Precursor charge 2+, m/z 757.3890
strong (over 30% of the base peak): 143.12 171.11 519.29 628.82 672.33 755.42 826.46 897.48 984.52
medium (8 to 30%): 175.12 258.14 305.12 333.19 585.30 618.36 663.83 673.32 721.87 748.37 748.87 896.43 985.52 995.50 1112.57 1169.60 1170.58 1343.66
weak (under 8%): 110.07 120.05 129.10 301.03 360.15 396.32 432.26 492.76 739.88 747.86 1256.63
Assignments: 175.12: y1; 333.19: y3; 432.26: y4; 519.29: y5; 618.36: y6; 755.42: y7; 826.46: y8; 897.48: y9; 984.52: y10; 492.76: y10(2+); 1112.57: y11; 1169.60: y12; 585.30: y12(2+); 1256.63: y13; 628.82: y13(2+); 1343.66: y14; 672.33: y14(2+); 721.87: y15(2+); 171.11: b2; 258.14: b3; 896.43: b10; 995.50: b11; 663.83: y14-NH3(2+); 143.12: a2; 748.37: p-H2O(2+); 748.87: p-NH3(2+); 360.15: int(SSGQ); 110.07: immonium H
Leading candidate: AVSSGQSAAHVSVSAR (99%)
Formula: C61H104N22O23
Theoretical neutral mass: 1512.7645 Da
Precursor mass error: -0.7 ppm
Backbone bonds with an ion: 14 of 15
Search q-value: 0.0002
Protein match: Inter-alpha-trypsin inhibitor heavy chain H4-like (PSYICH_LOCUS13579, A0A9P0D302)
Organism: Psylliodes chrysocephalus
Precursor neutral mass: 1512.763 Da
Order taken from the database: S14-A15

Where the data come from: Organism(s): Psylliodes chrysocephalus. Recorded for this sample: material: whole body, adult females (pool of 4). Digested with trypsin. Fragmentation: HCD; instrument: Q Exactive.